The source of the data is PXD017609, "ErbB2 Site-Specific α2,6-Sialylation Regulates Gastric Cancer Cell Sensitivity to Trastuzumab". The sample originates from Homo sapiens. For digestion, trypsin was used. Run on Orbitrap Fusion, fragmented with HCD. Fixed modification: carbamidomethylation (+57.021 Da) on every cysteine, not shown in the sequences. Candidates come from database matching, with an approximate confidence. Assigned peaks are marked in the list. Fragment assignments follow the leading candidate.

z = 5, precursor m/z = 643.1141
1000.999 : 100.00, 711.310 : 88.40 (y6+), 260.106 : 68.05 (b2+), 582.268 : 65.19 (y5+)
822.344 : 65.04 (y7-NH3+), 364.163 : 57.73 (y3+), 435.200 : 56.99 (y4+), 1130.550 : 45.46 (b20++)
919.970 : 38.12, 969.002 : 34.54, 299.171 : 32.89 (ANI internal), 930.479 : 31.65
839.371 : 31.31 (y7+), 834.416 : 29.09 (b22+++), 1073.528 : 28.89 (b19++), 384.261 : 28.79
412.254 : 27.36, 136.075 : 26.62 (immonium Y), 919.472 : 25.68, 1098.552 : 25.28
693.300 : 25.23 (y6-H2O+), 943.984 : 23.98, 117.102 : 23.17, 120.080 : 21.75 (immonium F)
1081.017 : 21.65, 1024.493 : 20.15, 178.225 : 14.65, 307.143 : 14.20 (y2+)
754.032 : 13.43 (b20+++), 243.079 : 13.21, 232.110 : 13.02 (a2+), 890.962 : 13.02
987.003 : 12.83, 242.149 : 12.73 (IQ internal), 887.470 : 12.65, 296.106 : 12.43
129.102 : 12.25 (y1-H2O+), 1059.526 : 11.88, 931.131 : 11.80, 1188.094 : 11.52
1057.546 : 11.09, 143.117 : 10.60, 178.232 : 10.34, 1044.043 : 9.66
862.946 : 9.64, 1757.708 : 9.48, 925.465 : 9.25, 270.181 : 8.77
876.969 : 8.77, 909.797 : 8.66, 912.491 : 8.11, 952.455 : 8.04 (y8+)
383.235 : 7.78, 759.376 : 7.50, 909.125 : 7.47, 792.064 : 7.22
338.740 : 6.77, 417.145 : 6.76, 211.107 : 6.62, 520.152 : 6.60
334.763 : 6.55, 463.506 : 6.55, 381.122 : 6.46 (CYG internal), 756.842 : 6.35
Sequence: VCYGLGM[Oxidation]EHLREVRAVTSANIQEFAGCK 90%
Chemical formula: C136H219N41O43S3; Error: -1.0 ppm; Share of listed intensity explained: 51%; Bond coverage: 9 of 27; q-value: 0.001; Protein match: Receptor tyrosine-protein kinase erbB-2 (ERBB2, P04626); Residues: 341-368; Neutral mass: 3210.534 Da